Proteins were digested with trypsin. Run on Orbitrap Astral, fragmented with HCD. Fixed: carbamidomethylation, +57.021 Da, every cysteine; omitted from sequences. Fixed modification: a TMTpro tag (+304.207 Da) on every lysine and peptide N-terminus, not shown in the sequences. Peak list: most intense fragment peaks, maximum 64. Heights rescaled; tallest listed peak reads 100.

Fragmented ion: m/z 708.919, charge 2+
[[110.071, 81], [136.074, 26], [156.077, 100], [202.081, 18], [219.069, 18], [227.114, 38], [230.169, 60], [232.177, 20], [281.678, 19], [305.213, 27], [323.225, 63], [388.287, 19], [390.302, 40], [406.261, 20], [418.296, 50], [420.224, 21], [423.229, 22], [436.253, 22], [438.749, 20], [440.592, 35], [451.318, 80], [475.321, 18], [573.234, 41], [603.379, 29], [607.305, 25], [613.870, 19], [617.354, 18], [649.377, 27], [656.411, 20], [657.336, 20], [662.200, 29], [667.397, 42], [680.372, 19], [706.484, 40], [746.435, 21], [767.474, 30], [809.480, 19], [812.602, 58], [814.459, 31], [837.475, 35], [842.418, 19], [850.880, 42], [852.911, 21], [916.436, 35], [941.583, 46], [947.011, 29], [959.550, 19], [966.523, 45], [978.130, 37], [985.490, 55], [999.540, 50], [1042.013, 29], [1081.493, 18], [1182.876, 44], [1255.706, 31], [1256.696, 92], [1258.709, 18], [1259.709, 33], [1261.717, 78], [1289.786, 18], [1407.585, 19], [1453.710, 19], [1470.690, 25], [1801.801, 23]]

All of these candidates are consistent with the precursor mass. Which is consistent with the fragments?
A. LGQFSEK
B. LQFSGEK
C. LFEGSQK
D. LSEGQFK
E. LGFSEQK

A.

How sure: confident, 98%
Peaks accounted for: y(1) = 451.318, b(1) = 418.296, y(6) = 999.540, b(6) = 966.523, y(3) = 667.397, a(1) = 390.302, b(5) = 837.475, y(4) = 814.459, b(3) = 603.379, y(3)-H2O = 649.377, whole tag = 305.213, a(5) = 809.480, b(2) = 475.321